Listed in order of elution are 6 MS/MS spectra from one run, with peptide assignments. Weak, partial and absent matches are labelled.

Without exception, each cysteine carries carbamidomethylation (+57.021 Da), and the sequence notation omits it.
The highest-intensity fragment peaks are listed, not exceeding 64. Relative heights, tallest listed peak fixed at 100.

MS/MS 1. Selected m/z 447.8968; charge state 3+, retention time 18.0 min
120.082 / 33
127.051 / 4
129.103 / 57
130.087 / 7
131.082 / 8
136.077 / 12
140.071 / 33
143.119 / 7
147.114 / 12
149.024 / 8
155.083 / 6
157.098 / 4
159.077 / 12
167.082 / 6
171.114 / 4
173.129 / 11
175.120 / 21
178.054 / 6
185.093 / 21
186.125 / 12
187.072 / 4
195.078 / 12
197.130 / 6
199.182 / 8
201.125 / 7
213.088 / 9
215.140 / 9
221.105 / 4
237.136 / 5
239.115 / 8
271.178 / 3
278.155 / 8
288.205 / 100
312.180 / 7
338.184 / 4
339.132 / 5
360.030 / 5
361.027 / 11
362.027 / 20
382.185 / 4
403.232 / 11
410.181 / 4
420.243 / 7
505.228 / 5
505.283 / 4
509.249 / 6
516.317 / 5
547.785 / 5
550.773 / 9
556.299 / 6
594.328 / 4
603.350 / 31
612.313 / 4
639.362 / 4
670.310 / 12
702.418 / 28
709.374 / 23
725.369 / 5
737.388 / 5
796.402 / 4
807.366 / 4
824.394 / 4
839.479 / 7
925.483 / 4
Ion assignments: y1 = 175.120, b2-H2O = 213.088, y2-NH3 = 271.178, y2 = 288.205, int(THV) = 338.184, y3 = 403.232, int(GNTH) = 410.181, y7 2+ = 420.243, y4 = 516.317, y10-NH3 2+ = 547.785, y10 2+ = 556.299, y5 = 603.350, y6 = 702.418, y7 = 839.479
Match: ETGNTHVSLDIR
Confidence: very high
Chemical formula: C55H92N18O21
Matched intensity: 34%

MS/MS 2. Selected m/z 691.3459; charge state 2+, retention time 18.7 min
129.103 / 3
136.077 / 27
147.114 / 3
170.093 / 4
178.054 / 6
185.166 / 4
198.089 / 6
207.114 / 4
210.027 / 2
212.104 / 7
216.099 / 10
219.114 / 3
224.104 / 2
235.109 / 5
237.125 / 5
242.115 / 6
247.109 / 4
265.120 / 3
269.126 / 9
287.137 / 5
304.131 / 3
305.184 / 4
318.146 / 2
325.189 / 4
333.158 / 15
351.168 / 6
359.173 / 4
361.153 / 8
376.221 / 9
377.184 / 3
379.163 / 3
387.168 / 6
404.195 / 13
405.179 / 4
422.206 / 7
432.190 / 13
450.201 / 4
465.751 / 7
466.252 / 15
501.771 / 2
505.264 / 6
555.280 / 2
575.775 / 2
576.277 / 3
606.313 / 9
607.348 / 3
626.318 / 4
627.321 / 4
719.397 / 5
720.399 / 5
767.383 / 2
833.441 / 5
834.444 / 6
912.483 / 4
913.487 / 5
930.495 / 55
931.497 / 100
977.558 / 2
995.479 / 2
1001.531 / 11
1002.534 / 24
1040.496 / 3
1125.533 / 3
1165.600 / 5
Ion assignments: no assignments
Match: no peptide assigned
Some peaks fit a peptide that may have been co-isolated: GGTYAPNLTEAGTK, 2+, precursor 690.34. Ions: y1 = 147.114, b3 = 216.099, y3 = 305.184, y4 = 376.221, b4 = 379.163, b5 = 450.201, y5 = 505.264, y6 = 606.313, y7 = 719.397, y8 = 833.441, y9 = 930.495, y10 = 1001.531

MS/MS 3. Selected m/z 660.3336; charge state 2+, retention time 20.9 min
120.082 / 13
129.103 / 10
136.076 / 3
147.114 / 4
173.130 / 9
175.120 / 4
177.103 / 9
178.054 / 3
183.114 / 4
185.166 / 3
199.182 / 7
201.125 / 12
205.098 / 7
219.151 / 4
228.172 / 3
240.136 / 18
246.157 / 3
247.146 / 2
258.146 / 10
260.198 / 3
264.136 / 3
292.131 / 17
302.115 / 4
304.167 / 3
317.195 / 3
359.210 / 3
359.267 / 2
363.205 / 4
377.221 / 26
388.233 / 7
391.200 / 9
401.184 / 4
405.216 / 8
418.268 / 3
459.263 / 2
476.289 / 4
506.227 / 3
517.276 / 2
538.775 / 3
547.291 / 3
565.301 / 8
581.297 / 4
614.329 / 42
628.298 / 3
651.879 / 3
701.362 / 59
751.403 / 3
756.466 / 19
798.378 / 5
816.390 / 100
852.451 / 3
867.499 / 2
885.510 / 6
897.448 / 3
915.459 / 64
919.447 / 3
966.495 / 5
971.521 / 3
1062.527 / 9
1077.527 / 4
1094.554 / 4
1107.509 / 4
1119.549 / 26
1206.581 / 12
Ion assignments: no assignments
Match: no reliable match

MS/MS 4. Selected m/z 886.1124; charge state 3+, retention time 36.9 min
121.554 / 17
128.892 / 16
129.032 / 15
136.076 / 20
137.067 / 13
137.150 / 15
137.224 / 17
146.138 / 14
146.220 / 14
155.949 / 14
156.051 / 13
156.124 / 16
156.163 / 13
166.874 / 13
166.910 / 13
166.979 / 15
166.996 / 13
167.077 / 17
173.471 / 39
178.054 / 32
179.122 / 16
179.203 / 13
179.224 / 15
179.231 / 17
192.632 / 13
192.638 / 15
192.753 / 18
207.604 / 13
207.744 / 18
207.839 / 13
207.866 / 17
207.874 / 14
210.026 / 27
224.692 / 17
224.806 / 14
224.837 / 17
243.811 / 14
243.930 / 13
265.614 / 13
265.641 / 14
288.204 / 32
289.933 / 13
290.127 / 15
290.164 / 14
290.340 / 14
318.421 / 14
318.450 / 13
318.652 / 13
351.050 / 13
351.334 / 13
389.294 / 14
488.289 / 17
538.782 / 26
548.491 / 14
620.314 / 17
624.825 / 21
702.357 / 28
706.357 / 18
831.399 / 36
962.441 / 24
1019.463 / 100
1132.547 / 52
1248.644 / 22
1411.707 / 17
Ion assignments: no assignments
Match: no reliable match

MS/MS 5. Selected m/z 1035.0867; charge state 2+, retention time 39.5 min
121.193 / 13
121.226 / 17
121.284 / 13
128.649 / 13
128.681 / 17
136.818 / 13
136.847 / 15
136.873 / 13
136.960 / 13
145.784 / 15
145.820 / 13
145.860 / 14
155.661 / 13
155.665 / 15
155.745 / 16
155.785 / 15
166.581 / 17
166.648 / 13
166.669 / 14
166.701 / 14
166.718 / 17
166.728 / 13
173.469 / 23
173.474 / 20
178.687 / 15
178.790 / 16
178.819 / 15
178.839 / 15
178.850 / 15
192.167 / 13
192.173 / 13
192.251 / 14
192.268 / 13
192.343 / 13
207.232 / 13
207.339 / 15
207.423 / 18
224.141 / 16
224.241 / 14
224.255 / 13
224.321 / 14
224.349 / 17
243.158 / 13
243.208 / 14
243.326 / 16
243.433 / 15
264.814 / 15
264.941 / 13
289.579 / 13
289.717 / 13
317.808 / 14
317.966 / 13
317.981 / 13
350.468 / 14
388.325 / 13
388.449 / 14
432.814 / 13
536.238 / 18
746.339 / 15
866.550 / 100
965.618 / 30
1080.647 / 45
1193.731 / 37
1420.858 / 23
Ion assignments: b5 = 536.238, b7-NH3 = 746.339, y8 = 866.550, y9 = 965.618, y10 = 1080.647, y11 = 1193.731, y13 = 1420.858
Match: SGDYLLNLIDVPGPITLLR
Confidence: high
Chemical formula: C95H157N23O28
Matched intensity: 25%

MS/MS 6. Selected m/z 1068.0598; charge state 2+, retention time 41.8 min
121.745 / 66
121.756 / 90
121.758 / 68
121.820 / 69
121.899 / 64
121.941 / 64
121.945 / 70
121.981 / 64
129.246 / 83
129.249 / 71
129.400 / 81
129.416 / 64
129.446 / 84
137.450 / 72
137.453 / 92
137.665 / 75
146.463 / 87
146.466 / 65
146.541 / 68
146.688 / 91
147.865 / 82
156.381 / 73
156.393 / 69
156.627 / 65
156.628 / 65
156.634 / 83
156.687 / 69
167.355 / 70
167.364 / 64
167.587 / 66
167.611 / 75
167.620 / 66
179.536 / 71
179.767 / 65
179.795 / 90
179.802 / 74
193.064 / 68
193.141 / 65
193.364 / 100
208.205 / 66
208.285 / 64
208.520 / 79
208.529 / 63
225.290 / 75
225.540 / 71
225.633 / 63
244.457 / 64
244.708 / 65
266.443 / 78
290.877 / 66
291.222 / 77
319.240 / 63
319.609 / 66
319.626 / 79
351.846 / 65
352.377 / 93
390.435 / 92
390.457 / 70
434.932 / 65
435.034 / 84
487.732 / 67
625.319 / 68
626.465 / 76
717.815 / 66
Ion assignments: no assignments
Match: none found

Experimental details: Sample from Candidatus Kuenenia stuttgartensis. French press lysis, SEC (Superdex 200, 100 mM ammonium bicarbonate), GAPDH internal standard, DTT/IAA, trypsin digestion, C18 desalting, nano-LC-MS/MS on Orbitrap Fusion, 60 min gradient. Sample details: run type: fraction series; strain: CSTR1; material: cell extract; extract: size exclusion fraction F3 (0.5 mL); fraction: F3. The peptides result from digestion with trypsin. Fragmentation by HCD; spectra measured on Orbitrap Fusion.